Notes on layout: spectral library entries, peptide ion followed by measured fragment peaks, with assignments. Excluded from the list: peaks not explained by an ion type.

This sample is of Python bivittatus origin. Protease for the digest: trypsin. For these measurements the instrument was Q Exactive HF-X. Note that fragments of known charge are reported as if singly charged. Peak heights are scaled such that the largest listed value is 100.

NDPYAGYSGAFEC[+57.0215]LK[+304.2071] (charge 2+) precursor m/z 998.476
• 451.320,100 y(1)
• 1215.636,84 y(8)
• 233.128,83 int. PY-CO
• 724.434,73 y(3)
• 1000.545,72 y(5)
• 261.123,65 int. PY
• 1128.603,63 y(7)
• 853.477,58 y(4)
• 1435.721,58 y(10)
• 332.160,54 int. PYA
• 327.130,47 b(3)
• 564.404,43 y(2)
• 136.076,28 Imm-Y
• 1506.757,27 y(11)
• 1071.582,24 y(6)
• 230.077,24 b(2)
• 389.182,22 int. PYAG
• 561.230,22 b(5)
• 1378.699,22 y(9)
• 310.103,20 b(3)-NH3
• 618.252,17 b(6)
• 1766.872,16 y(13)
• 781.315,15 b(7)
• 462.198,15 a(4)
• 473.166,15 b(4)-NH3
• 490.193,10 b(4)
• 552.245,10 int. PYAGY
• 835.465,10 y(4)-H2O
• 376.150,10 int. DPY
• 305.214,10 whole tag
• 309.119,8 b(3)-H2O
• 639.276,8 int. PYAGYS
• 601.224,7 b(6)-NH3
• 1197.625,7 y(8)-H2O
Match confidence: very high, 99%